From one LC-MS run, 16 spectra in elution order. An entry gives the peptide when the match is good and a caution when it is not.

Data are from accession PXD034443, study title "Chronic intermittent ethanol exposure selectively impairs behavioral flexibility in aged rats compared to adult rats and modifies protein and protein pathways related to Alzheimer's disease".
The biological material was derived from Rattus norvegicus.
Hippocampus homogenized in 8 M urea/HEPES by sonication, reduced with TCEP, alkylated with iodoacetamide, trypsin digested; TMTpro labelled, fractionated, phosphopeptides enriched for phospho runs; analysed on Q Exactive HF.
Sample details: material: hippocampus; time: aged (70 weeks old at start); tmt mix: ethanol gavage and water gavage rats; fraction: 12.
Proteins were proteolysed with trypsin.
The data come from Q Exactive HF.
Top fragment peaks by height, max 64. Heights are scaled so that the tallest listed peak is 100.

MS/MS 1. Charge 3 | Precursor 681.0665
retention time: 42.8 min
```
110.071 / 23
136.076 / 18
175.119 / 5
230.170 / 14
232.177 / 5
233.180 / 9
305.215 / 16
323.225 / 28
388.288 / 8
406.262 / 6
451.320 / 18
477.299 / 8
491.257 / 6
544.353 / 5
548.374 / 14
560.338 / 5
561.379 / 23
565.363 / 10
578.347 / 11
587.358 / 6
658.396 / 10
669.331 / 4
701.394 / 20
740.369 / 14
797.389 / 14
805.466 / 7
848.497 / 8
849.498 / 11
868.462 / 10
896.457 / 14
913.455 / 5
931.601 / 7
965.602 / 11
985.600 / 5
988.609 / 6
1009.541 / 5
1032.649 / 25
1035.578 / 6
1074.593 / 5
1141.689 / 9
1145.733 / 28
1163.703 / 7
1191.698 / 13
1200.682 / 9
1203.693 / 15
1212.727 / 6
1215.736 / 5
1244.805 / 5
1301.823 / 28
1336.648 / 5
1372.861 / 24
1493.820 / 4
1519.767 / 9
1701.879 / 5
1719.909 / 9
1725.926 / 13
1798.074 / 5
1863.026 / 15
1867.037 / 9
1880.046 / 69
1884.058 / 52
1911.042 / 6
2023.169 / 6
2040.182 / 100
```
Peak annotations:
y1 +K[+304.2071]	451.320
y2 +P	548.374
y5 +LNR	931.601
y6 +T	1032.649
y7 +I	1145.733
y8 +V	1244.805
y9 +G	1301.823
y10 +A	1372.861
b3 +[+304.2071]-RGC[+47.9847]	669.331
b4 +A	740.369
b5 +G	797.389
b6 +V	896.457
b7 +I	1009.541
b11	1493.820
a6	868.462
whole tag	305.215
Peptide call: [+304.2071]-RGC[+47.9847]AGVITLNRPK[+304.2071] 85%; else anything else 15%

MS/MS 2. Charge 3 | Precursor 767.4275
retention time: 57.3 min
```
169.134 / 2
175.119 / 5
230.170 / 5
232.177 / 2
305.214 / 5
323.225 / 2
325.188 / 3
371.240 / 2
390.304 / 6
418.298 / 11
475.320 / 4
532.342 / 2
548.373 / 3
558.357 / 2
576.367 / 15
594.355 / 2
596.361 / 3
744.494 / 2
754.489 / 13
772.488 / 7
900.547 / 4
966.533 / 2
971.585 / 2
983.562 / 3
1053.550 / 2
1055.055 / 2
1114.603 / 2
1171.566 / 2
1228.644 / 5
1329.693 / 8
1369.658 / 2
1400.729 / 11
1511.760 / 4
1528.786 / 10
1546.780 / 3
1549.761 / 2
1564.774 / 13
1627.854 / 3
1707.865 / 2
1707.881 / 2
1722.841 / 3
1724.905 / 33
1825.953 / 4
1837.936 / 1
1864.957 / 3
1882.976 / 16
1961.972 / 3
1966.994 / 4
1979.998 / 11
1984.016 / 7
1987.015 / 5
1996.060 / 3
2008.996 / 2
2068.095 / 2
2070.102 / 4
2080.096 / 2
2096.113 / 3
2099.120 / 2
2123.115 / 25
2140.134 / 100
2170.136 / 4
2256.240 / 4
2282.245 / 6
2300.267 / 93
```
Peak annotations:
y1 +R	175.119
y3 +FK[+304.2071]	754.489
y5 +ND	983.562
y6 +M	1114.603
y7 +N	1228.644
y8 +T	1329.693
y9 +A	1400.729
y10 +Q	1528.786
y11 +V	1627.854
y12 +P	1724.905
y13 +T	1825.953
y14 +G	1882.976
b1 +[+304.2071]-I	418.298
b2 +G	475.320
b3 +T	576.367
b5 +PV	772.488
b6 +Q	900.547
b7 +A	971.585
b12	1546.780
y5-17	966.533
y10-17	1511.760
y12-17	1707.881
y14-18	1864.957
b3-18	558.357
a1	390.304
a3	548.373
a5	744.494
precursor	2300.267
internal-PVQ	325.188
whole tag	305.214
Peptide call: [+304.2071]-IGTPVQATNMNDFK[+304.2071]R 99%

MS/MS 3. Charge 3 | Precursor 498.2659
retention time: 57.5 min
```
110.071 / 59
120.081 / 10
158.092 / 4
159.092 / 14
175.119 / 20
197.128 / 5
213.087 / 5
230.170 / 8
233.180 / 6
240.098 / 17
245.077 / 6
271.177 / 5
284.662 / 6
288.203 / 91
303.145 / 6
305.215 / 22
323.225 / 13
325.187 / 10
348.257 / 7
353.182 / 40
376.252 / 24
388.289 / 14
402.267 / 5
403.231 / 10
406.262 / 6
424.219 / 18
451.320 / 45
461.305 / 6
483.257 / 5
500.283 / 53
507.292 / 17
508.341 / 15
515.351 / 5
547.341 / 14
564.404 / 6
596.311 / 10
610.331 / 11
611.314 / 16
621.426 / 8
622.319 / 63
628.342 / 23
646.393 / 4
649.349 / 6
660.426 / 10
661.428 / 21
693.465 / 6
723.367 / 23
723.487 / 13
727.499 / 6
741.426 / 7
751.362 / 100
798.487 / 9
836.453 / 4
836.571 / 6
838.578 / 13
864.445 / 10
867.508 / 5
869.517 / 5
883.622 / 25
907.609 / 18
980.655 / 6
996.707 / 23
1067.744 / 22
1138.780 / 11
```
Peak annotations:
y1 +R	175.119
y2 +L	288.203
y3 +D	403.231
y4 +P	500.283
y5 +Q	628.342
y6 +I	741.426
b1 +[+304.2071]-A	376.252
b2 +M	507.292
b3 +D	622.319
b4 +E	751.362
b5 +I	864.445
y1-17	158.092
y2-17	271.177
y4-17	483.257
y5-18	610.331
y5-17	611.314
a1	348.257
a4	723.367
a5	836.453
internal-PD	213.087
internal-DE	245.077
whole tag	305.215
Peptide call: [+304.2071]-AMDEIQPDLR at M+1 99%

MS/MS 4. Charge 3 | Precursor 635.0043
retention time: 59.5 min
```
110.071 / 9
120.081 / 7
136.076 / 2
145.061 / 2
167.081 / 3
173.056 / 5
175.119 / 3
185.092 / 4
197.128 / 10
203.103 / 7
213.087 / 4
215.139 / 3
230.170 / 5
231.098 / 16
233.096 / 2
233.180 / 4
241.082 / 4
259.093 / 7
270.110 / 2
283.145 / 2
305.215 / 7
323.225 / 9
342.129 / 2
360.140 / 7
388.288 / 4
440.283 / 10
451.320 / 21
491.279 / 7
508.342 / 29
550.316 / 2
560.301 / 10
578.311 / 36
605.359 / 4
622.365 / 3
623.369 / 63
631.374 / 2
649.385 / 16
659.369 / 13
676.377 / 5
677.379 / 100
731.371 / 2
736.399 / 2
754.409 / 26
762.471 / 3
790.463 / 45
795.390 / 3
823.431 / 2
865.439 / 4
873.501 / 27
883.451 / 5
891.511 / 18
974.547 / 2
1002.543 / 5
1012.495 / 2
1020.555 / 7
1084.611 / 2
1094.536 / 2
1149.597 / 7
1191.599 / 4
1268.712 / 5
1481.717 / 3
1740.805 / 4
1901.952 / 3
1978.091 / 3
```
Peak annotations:
y1 +K[+304.2071]	451.320
y2 +G	508.342
y3 +N[+0.9840]	623.369
y4 +M	754.409
y5 +E	883.451
y6 +E	1012.495
b2 +[+304.2071]-GE	491.279
b3 +S	578.311
b4 +V	677.379
b5 +I	790.463
b6 +T	891.511
b7 +E	1020.555
b8 +E	1149.597
y3-18	605.359
y4-18	736.399
y5-18	865.439
b3-18	560.301
b4-18	659.369
b6-18	873.501
b7-18	1002.543
a3	550.316
a4	649.385
a5	762.471
internal-N[+0.9840]G-28	145.061
internal-N[+0.9840]G	173.056
internal-IT-18	197.128
internal-TE-28	203.103
internal-TE-18	213.087
internal-IT	215.139
internal-TE	231.098
internal-EE-18	241.082
internal-EE	259.093
internal-TEE-18	342.129
internal-TEE	360.140
whole tag	305.215
Peptide call: [+304.2071]-GESVITEEMN[+0.9840]GK[+304.2071] 99%

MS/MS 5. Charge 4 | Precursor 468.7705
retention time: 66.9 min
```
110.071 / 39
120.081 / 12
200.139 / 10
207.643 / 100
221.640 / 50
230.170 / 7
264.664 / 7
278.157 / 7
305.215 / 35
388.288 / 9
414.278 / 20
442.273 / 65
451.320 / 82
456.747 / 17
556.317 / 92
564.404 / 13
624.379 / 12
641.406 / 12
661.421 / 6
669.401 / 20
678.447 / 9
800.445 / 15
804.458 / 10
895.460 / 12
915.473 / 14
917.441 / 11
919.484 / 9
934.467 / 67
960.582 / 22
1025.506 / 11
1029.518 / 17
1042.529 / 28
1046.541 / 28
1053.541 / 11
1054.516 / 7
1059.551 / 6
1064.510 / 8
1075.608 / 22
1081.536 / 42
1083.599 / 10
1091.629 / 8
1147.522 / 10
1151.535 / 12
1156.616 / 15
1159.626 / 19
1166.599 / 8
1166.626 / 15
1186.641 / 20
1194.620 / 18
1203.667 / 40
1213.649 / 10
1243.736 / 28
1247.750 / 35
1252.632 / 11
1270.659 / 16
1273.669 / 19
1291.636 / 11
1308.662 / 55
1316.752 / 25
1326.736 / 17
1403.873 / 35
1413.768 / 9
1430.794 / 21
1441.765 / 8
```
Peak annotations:
y1 +K[+304.2071]	451.320
y2 +I	564.404
y3 +N	678.447
y6 +D[+21.9819]FI	1075.608
y7 +Q	1203.667
y8 +L	1316.752
y9 +N	1430.794
b1 +[+304.2071]-H	442.273
b1^2	221.640
b2 +N	556.317
b3 +L	669.401
b5 +QD[+21.9819]	934.467
b6 +F	1081.536
b7 +I	1194.620
b8 +N	1308.662
y3-17	661.421
y7-17	1186.641
y9-17	1413.768
b5-17	917.441
b6-17	1064.510
b8-17	1291.636
a1	414.278
a3	641.406
a6	1053.541
a7	1166.626
imm H	110.071
imm F	120.081
whole tag	305.215
Peptide call: [+304.2071]-HNLQDFINIK[+304.2071] + a sodium ion in place of a proton (+21.982 Da) (site open) 90%

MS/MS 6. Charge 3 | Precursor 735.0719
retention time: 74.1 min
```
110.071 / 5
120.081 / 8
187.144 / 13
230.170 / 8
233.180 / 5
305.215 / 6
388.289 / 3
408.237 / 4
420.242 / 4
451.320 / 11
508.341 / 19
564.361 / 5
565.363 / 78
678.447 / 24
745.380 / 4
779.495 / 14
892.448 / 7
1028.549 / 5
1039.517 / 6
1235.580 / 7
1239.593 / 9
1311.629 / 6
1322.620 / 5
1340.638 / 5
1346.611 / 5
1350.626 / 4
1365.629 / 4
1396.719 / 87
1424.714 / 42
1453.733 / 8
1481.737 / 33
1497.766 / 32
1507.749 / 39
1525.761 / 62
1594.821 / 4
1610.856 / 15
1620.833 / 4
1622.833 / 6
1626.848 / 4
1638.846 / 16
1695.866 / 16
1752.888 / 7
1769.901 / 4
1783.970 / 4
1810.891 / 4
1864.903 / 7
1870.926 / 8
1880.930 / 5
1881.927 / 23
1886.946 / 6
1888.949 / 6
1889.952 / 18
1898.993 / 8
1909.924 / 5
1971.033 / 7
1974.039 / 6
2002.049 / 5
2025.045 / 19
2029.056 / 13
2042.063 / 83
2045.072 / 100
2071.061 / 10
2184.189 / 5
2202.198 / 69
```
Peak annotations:
y1 +K[+304.2071]	451.320
y2 +G	508.341
y3 +G	565.363
y4 +L	678.447
y5 +T	779.495
y14	1783.970
b1 +[+304.2071]-D	420.242
b9	1311.629
b10 +L	1424.714
b11 +T	1525.761
b12 +L	1638.846
b13 +G	1695.866
b14 +G	1752.888
b4-17	745.380
b5-17	892.448
b6-17	1039.517
b11-18	1507.749
b12-18	1620.833
a10	1396.719
a11	1497.766
a12	1610.856
imm F	120.081
whole tag	305.215
Peptide call: [+304.2071]-DREGFFTN[-17.0265]GLTLGGK[+304.2071] 40%; else anything else 60%

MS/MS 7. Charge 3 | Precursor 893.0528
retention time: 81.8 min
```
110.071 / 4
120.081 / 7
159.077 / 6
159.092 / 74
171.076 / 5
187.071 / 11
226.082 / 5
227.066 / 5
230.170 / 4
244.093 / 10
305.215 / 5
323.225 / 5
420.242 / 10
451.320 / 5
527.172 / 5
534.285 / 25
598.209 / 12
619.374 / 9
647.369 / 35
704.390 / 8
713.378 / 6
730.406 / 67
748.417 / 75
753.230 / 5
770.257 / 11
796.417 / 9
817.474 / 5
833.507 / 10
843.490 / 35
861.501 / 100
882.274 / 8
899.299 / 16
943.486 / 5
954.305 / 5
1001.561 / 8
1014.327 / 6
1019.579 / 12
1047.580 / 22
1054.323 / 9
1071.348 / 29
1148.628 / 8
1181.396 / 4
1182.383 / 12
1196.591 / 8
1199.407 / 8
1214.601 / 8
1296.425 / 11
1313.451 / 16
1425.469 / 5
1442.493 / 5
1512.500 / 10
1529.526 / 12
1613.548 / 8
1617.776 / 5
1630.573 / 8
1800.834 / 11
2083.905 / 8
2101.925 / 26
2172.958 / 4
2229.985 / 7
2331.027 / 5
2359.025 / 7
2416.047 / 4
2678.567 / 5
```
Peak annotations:
y8	770.257
y9 +E	899.299
y10 +D	1014.327
y11 +G	1071.348
y12 +Q	1199.407
y13 +N	1313.451
y14 +E	1442.493
y15 +S	1529.526
y16 +T	1630.573
b1 +[+304.2071]-D	420.242
b2 +N	534.285
b3 +L	647.369
b4 +T	748.417
b5 +L	861.501
b6 +W	1047.580
b7 +T	1148.628
b16	2101.925
b17 +A	2172.958
b18 +G	2229.985
b19 +E	2359.025
b20 +G	2416.047
y2-18	244.093
y8-17	753.230
y9-17	882.274
y11-17	1054.323
y12-18	1181.396
y12-17	1182.383
y13-17	1296.425
y14-17	1425.469
y15-17	1512.500
y16-17	1613.548
b4-18	730.406
b5-18	843.490
b16-18	2083.905
a3	619.374
a5	833.507
a6	1019.579
a19	2331.027
internal-EG-28	159.077
internal-EG	187.071
imm W	159.092
whole tag	305.215
Peptide call: [+304.2071]-DNLTLWTSENQGDEGDAGEGEN, carrying a sodium ion in place of a proton (+21.982 Da) at an undetermined site 90%

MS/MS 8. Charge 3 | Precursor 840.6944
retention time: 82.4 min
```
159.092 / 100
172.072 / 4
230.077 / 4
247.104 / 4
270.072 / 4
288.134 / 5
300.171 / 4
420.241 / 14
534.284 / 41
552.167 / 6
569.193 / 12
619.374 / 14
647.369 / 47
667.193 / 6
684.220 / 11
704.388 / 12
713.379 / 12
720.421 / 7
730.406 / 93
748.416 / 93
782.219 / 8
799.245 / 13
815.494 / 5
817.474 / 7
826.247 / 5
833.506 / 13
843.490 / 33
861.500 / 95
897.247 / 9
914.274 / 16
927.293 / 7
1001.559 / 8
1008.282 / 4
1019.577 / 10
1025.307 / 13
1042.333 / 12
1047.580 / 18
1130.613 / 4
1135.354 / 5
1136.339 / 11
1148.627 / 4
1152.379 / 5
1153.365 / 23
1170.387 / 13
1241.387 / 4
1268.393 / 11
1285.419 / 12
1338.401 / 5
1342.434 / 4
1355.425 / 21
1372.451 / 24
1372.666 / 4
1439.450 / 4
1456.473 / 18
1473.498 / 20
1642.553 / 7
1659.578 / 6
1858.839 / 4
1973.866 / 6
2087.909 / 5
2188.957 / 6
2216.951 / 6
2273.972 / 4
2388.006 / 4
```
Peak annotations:
y2 +NN	247.104
y9	914.274
y10 +Q	1042.333
y11 +Q	1170.387
y12 +D	1285.419
y13 +S	1372.451
y14 +T	1473.498
y15 +W	1659.578
b1 +[+304.2071]-D	420.241
b2 +N	534.284
b3 +L	647.369
b4 +T	748.416
b5 +L	861.500
b6 +W	1047.580
b7 +T	1148.627
b13	1858.839
b14 +D	1973.866
b16 +GG	2087.909
b17 +E	2216.951
b18 +G	2273.972
b19 +N	2388.006
y2-17	230.077
y9-17	897.247
y10-17	1025.307
y11-18	1152.379
y11-17	1153.365
y12-17	1268.393
y13-17	1355.425
y14-17	1456.473
y15-17	1642.553
b4-18	730.406
b5-18	843.490
b7-18	1130.613
a3	619.374
a4	720.421
a5	833.506
a17	2188.957
internal-GN	172.072
internal-WT	288.134
internal-LW	300.171
imm W	159.092
Peptide call: [+304.2071]-DNLTLWTSDQQDDDGGEGNN + a sodium ion in place of a proton (+21.982 Da) (site open) 90%

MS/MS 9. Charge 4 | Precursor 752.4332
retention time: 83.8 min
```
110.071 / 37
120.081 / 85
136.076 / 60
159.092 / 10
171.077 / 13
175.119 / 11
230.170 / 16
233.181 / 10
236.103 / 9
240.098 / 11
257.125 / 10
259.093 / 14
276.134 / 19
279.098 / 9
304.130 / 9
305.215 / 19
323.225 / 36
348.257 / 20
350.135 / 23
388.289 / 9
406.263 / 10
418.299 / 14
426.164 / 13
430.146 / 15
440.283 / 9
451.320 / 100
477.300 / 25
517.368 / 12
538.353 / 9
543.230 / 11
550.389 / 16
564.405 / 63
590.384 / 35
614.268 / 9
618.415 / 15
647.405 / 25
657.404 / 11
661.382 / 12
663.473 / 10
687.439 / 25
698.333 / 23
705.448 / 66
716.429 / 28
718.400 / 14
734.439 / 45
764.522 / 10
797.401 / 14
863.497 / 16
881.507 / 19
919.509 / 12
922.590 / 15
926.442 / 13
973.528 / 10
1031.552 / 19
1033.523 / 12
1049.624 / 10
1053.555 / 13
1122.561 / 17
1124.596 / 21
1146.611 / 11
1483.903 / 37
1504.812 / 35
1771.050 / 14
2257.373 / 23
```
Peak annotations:
y1 +K[+304.2071]	451.320
y2 +I	564.405
y3 +V	663.473
y4 +T	764.522
y6 +GT	922.590
b1 +[+304.2071]-T	406.263
b2 +A	477.300
b3 +I	590.384
b4 +G	647.405
b5 +S	734.439
b6 +F	881.507
b8 +N[+0.9840]G	1053.555
b9 +A	1124.596
b5-18	716.429
b6-18	863.497
internal-SFN[+0.9840]	350.135
imm H	110.071
imm F	120.081
whole tag	305.215
Peptide call: [+304.2071]-TAIGSFN[+0.9840]GALSTVPVHNLGTTVIK[+304.2071] 98%

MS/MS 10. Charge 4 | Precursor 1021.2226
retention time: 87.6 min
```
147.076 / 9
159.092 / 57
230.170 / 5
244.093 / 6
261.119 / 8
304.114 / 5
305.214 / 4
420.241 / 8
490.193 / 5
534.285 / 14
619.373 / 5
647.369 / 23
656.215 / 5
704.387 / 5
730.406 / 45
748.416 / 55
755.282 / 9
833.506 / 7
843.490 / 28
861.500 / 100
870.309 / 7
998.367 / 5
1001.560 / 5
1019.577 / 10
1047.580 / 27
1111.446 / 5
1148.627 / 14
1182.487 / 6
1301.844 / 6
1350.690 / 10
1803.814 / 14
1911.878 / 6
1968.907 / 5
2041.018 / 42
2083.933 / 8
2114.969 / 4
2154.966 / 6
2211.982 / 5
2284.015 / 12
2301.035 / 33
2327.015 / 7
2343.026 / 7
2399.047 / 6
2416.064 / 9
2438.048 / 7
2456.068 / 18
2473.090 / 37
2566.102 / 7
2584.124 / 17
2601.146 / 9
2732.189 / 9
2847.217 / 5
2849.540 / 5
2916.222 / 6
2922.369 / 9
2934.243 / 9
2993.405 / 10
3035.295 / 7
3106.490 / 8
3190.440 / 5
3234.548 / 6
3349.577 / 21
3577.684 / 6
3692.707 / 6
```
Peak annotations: -
Peptide call: unassigned

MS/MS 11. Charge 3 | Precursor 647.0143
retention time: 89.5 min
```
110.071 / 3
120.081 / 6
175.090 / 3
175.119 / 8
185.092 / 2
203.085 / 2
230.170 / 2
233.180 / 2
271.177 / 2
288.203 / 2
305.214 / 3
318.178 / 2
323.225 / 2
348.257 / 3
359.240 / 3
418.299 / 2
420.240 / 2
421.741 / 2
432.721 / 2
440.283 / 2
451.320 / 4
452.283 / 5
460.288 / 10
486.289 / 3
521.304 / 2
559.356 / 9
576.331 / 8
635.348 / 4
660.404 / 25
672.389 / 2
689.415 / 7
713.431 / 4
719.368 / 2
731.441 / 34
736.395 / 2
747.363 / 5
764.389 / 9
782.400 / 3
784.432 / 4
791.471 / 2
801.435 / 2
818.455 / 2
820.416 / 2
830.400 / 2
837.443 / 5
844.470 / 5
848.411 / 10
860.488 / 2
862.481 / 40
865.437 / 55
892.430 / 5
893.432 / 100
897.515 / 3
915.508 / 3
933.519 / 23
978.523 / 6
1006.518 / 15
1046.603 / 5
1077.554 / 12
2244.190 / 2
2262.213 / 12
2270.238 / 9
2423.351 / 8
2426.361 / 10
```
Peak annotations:
y1 +R	175.119
y2 +L	288.203
y3 +A	359.240
y4 +T	460.288
y5 +V	559.356
y6 +T	660.404
y7 +A	731.441
y8 +M	862.481
y9 +A	933.519
y10 +I	1046.603
b1 +[+304.2071]-F	452.283
b2 +S[-18.0106]	521.304
b3 +N	635.348
b4 +E	764.389
b5 +E	893.432
b6 +I	1006.518
b7 +A	1077.554
y2-17	271.177
y7-18	713.431
y8-18	844.470
y9-18	915.508
b4-17	747.363
a4	736.395
a5	865.437
a6	978.523
internal-AM-28	175.090
internal-AM	203.085
imm F	120.081
whole tag	305.214
Peptide call: [+304.2071]-FS[-18.0106]NEEIAMATVTALR 85%; else anything else 15%

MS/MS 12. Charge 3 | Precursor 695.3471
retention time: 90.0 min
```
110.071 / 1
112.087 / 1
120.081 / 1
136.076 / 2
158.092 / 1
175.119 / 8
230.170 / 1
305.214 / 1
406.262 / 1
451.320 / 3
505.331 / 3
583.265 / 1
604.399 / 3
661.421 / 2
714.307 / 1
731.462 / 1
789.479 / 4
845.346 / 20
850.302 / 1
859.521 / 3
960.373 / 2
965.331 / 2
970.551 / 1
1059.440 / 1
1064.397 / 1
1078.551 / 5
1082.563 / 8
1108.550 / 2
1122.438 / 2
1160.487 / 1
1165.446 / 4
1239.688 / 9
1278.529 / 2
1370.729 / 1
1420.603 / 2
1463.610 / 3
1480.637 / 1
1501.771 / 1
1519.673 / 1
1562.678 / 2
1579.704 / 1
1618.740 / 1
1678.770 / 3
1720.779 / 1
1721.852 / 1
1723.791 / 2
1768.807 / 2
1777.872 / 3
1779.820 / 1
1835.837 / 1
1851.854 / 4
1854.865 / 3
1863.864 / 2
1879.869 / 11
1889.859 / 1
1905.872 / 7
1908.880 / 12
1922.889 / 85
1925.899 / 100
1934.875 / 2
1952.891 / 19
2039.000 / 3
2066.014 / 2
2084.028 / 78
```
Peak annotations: -
Peptide call: unidentified

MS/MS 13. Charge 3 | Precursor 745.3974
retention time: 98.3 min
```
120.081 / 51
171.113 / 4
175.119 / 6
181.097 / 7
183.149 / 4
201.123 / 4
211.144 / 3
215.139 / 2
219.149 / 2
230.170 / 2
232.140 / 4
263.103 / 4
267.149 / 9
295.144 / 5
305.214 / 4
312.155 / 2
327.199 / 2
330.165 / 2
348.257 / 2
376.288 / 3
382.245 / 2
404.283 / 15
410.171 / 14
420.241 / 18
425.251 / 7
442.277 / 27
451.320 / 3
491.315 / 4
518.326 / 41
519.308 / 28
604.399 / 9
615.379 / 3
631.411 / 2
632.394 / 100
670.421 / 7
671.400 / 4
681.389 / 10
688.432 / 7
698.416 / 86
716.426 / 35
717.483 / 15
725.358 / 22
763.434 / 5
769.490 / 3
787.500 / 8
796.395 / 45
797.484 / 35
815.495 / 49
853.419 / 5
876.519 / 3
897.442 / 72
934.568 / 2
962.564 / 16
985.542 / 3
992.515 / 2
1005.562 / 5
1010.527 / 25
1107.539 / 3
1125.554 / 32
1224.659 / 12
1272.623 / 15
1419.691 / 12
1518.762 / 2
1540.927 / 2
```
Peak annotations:
y1 +R	175.119
y2 +G	232.140
y4 +PL	442.277
y7 +D[-18.0106]GE	725.358
y8 +A	796.395
y9 +T	897.442
y10 +I	1010.527
y11 +D	1125.554
y12 +F	1272.623
y13 +F	1419.691
y14 +V	1518.762
b1 +[+304.2071]-V	404.283
b2 +N	518.326
b3 +P	615.379
b4 +T	716.426
b5 +V	815.495
b6 +F	962.564
b8 +FD	1224.659
y4-17	425.251
y10-18	992.515
y11-18	1107.539
b4-18	698.416
b5-18	797.484
a1	376.288
a4	688.432
a5	787.500
a6	934.568
internal-LG	171.113
internal-PL-28	183.149
internal-TV	201.123
internal-PL	211.144
internal-IT	215.139
internal-FD	263.103
internal-FF-28	267.149
internal-FF	295.144
internal-DIT-18	312.155
internal-DIT	330.165
internal-FFD	410.171
imm F	120.081
whole tag	305.214
Peptide call: [+304.2071]-VNPTVFFDITAD[-18.0106]GEPLGR 50%; else [+304.2071]-VNPTVFFDITADGE[-18.0106]PLGR 35%

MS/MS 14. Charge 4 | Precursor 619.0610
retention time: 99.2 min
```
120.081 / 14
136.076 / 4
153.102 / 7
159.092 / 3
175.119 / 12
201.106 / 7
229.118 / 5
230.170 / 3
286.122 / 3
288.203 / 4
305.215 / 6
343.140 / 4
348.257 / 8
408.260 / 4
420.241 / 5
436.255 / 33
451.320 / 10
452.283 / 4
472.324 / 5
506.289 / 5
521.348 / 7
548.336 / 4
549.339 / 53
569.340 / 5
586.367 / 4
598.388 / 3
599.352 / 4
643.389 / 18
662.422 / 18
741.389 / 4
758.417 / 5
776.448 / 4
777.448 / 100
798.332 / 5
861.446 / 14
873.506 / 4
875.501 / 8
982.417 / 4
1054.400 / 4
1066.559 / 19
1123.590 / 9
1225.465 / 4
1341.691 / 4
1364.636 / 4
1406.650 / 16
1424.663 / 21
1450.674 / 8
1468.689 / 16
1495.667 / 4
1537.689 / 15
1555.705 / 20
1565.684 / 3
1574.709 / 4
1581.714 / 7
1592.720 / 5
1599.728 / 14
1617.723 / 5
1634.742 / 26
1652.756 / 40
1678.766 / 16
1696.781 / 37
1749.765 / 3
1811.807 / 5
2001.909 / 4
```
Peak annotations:
y1 +R	175.119
y2 +L	288.203
y4 +AI	472.324
y5 +N	586.367
y6 +G	643.389
y14	1468.689
y15 +M	1599.728
y16 +P	1696.781
y17 +D	1811.807
b1 +[+304.2071]-M	436.255
b2 +L	549.339
b3 +L	662.422
b4 +D	777.448
b16	2001.909
y5-17	569.340
y14-18	1450.674
y15-18	1581.714
y16-18	1678.766
a1	408.260
a2	521.348
internal-LD	229.118
internal-PMG	286.122
whole tag	305.215
Peptide call: [+304.2071]-MLLDPMGGIVMTNDGNAILR with a calcium ion in place of two protons (+37.947 Da) (unlocalised) 90%

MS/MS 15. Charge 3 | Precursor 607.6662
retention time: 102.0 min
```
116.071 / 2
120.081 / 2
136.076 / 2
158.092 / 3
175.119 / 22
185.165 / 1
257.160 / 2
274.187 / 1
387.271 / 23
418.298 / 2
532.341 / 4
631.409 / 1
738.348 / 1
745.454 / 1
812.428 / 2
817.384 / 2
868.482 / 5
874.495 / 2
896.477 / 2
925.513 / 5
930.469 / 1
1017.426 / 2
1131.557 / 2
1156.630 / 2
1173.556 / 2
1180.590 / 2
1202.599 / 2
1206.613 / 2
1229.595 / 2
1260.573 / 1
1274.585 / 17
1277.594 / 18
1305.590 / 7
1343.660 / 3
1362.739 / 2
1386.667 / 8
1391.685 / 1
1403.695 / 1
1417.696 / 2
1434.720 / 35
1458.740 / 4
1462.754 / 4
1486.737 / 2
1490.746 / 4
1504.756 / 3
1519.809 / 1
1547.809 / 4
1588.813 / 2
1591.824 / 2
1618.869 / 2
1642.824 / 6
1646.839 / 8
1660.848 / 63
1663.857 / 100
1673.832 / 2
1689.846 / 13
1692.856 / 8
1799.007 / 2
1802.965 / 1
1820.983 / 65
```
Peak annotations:
y1 +R	175.119
y2 +V	274.187
y3 +L	387.271
y6 +FYD	812.428
y7 +I	925.513
y11	1403.695
b1 +[+304.2071]-I	418.298
b2 +N	532.341
b3 +V	631.409
b4 +N	745.454
b5 +E[+21.9819]	896.477
b7 +IF	1156.630
b9 +YD	1434.720
b10 +L	1547.809
y1-17	158.092
y2-17	257.160
y9-17	1173.556
y11-17	1386.667
b9-17	1417.696
a5	868.482
a10	1519.809
precursor	1820.983
imm F	120.081
imm Y	136.076
Peptide call: [+304.2071]-INVNEIFYDLVR, carrying a sodium ion in place of a proton (+21.982 Da) at an undetermined site 90%

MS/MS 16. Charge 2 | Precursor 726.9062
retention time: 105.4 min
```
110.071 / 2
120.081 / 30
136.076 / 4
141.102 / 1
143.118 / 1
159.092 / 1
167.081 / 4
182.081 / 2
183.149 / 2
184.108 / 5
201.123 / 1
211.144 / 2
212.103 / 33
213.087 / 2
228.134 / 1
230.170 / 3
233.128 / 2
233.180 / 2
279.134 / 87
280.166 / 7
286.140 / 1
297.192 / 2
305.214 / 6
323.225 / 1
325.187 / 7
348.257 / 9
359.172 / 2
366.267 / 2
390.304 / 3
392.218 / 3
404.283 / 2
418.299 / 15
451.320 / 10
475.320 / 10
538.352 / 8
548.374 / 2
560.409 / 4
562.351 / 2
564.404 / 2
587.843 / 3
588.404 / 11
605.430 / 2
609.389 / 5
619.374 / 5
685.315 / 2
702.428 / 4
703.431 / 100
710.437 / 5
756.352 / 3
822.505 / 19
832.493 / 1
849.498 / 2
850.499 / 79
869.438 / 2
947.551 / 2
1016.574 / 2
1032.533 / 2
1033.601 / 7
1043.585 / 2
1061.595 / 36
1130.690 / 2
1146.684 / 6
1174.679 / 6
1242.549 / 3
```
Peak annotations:
y1 +Y	182.081
y2 +P	279.134
y3 +L	392.218
b1 +[+304.2071]-L	418.299
b2 +G	475.320
b3 +L	588.404
b4 +D	703.431
b5 +F	850.499
b6 +P	947.551
b7 +N	1061.595
b8 +L	1174.679
b5-18	832.493
b7-18	1043.585
a1	390.304
a3	560.409
a5	822.505
a7	1033.601
a8	1146.684
internal-LP-28	183.149
internal-PN-28	184.108
internal-LP	211.144
internal-PN	212.103
internal-NL	228.134
internal-GLD	286.140
internal-PNL	325.187
internal-FPN	359.172
imm F	120.081
imm Y	136.076
whole tag	305.214
Peptide call: [+304.2071]-LGLDFPNLPY 99%